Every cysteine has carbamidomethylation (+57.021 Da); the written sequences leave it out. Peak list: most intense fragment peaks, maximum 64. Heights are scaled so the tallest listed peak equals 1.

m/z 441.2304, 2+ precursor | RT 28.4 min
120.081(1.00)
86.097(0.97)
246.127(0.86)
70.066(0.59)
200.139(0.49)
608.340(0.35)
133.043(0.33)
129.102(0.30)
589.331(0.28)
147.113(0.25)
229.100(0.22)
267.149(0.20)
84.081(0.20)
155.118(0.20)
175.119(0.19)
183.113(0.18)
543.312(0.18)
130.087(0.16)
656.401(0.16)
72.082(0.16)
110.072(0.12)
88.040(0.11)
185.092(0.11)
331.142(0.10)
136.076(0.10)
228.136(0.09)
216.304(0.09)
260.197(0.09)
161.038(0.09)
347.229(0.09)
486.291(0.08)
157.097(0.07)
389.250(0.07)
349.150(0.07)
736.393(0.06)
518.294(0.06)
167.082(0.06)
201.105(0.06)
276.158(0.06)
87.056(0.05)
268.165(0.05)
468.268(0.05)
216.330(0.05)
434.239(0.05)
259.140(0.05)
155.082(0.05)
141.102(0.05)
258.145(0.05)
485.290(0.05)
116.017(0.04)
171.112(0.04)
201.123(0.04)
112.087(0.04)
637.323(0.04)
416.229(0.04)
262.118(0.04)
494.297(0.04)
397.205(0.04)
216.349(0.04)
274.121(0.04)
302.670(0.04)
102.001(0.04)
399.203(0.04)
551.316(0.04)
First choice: CLGGFSLK, near certain
PTMs: only the fixed ones
Calculated monoisotopic mass: 880.4477 Da
Precursor mass error: -1.6 ppm
Organism: Echinococcus multilocularis
Residues whose order the peaks leave open: C1-L2
Peak identities:
ion	m/z
imm. F	120.08
imm. L/I	86.10
a2	246.13
y6	608.34
a1	133.04
y1-H2O	129.10
y1	147.11
imm. K-NH3	84.08
internal SL-H2O	183.11
y1-NH3	130.09
b3	331.14
internal LGG	228.14
y2	260.20
y3	347.23
internal GGFS	349.15
y5^2	276.16
internal LG	171.11
internal SL	201.12
internal GGF	262.12
y4	494.30
b2	274.12
y5	551.32

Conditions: The biological source of the sample is Echinococcus multilocularis. Experimental condition: material: metacestode vesicle tissue; method: nanoLC C18, Q Exactive, data-dependent label-free. Proteins were digested with trypsin. Fragmented by HCD.